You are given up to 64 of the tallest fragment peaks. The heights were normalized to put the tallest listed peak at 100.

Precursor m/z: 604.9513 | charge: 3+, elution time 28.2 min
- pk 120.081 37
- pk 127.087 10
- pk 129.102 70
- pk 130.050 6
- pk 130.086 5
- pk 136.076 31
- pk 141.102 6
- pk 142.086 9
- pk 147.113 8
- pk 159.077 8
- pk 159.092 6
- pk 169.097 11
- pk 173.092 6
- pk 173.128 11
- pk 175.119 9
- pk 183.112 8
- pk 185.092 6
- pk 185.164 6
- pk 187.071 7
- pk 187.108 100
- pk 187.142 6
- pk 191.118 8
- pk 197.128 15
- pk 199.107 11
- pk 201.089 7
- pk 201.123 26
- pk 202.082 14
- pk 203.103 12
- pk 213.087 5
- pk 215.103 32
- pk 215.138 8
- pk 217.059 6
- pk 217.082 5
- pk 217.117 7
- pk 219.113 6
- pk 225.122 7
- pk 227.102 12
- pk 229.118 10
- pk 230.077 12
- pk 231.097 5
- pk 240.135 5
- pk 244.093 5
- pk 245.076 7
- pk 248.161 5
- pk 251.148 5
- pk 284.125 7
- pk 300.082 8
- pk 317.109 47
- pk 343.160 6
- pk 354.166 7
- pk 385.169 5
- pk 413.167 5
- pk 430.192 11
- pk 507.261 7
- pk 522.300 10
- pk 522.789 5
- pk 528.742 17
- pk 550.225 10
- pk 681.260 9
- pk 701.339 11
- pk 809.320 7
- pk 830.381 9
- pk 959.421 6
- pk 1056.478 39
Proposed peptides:
- DVLSNDLPEEGHMQTK, probability 0.99
Chemical formula: C75H121N21O29S
Matched intensity: 47%
Bond coverage: 8 of 15
Source protein: Clathrin heavy chain (AA0117_g6083, A0A177DR56)
Residues: 578-593
Order taken from the database: D1-V2, L3-L7, G11-H12, M13-Q14
Matched peaks: 187.11 is a2 | 129.10 is y1-H2O | 317.11 is int(SND) | 1056.48 is y9 | 215.10 is b2 | 528.74 is y9(2+) | 430.19 is int(LSND) | 701.34 is y6 | 550.23 is int(PEEGH) | 830.38 is y7 | 147.11 is y1 | 507.26 is y4 | 343.16 is int(NDL) | 959.42 is y8 | 248.16 is y2 | 130.09 is y1-NH3 | 413.17 is int(PEEG)

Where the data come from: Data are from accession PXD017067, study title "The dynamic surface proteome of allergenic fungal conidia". Sample details: organism: Alternaria alternata; material: resting conidia. The proteins underwent trypsin digestion. The instrument used was Q Exactive.